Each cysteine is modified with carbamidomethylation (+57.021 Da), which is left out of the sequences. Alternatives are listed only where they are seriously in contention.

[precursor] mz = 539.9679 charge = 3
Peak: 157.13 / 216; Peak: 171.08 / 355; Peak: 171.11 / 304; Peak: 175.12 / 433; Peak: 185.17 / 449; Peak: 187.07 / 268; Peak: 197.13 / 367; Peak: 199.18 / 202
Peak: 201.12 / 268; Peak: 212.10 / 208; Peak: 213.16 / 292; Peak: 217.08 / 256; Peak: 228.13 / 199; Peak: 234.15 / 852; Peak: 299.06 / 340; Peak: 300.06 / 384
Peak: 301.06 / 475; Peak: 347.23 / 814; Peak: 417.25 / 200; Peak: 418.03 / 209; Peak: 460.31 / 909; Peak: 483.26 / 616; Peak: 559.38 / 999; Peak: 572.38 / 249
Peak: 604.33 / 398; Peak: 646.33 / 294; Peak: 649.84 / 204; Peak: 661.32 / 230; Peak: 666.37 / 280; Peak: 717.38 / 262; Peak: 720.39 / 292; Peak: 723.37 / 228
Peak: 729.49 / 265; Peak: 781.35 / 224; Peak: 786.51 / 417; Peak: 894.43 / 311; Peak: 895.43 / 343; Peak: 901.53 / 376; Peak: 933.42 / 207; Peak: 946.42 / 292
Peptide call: NPSIAYADGGLVILSK
Probability: 99%
Mods: none
Formula: C73H120N18O23
Calculated mass: 1616.8774 Da
Share of listed intensity explained: 54%
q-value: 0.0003
From protein: Succinyl-CoA ligase alpha subunit (sucD1, O67729)
Measured neutral mass: 1616.882 Da
Order not shown by the fragments: N1-P2, S3-A5, S15-K16
Peaks accounted for:
GL internal: 171.11
LV-28 internal: 185.17
AD internal: 187.07
SI internal: 201.12
b2: 212.10
LV internal: 213.16
GGL internal: 228.13
y2: 234.15
y3: 347.23
y4: 460.31
b5: 483.26
y5: 559.38
b6: 646.33
y7: 729.49
y8: 786.51
y9: 901.53
b10: 946.42

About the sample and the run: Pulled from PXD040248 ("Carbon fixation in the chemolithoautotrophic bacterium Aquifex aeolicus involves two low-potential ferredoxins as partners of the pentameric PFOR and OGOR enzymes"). Origin (species): Aquifex aeolicus. Sample conditions: strain: VF5; material: cells; medium: SME mineral medium with H2/CO2 and thiosulfate; time: late exponential phase; extract: soluble fraction. Proteins were subjected to digestion with trypsin. Peptides were fragmented with HCD and the spectra were recorded on Q Exactive.